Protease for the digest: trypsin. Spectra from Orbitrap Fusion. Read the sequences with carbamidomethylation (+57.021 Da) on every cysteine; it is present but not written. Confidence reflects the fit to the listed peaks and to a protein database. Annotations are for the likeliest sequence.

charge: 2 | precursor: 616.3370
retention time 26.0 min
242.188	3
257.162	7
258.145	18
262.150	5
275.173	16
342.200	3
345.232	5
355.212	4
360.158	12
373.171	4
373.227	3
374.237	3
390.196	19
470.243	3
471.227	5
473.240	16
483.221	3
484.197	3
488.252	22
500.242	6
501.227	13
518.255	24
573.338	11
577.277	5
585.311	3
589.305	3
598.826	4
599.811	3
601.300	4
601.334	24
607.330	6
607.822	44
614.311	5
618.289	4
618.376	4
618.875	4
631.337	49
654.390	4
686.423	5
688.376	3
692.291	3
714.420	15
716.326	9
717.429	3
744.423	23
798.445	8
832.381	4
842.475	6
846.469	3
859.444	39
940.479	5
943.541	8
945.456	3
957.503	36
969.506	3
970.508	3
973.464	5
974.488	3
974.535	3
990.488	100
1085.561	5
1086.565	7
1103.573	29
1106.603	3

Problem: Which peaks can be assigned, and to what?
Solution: y2 +QK = 275.173 | y3 +D = 390.196 | y4 +Q = 518.255 | y5 +L = 631.337 | y6 +I = 744.423 | y7 +D = 859.444 | y8 +M = 990.488 | y9 +I = 1103.573 | b2 +KI = 242.188 | b3 +M = 373.227 | b4 +D = 488.252 | b5 +I = 601.334 | b6 +L = 714.420 | b7 +Q = 842.475 | b8 +D = 957.503 | b9 +Q = 1085.561 | y2-H2O = 257.162 | y2-NH3 = 258.145 | y3-NH3 = 373.171 | y4-H2O = 500.242 | y4-NH3 = 501.227 | y5-NH3 = 614.311 | y8-NH3 = 973.464 | b3-H2O = 355.212 | b4-H2O = 470.243 | b4-NH3 = 471.227 | b8-NH3 = 940.479 | a3 = 345.232 | a5 = 573.338 | a6 = 686.423 | precursor-H2O++ = 607.330 | precursor-NH3++ = 607.822 | int(DIL) = 342.200 | int(IMD) = 360.158 | int(IMDI) = 473.240 | b9 isotope = 1086.565

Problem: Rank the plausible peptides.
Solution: KIMDILQDQK
Assignment confidence: confident, 99%

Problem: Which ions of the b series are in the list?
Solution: b2, b3, b4, b5, b6, b7, b8 and b9.

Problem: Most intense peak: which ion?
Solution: m/z 990.488 is y8: the last 8 residues (MDILQDQK), charge 1+.

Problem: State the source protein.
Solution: Biopolymer transport protein (NU08_1498, A0A444VZX2, Flavobacterium anhuiense), residues 179 to 188; it is shared, with other genes numbering 1.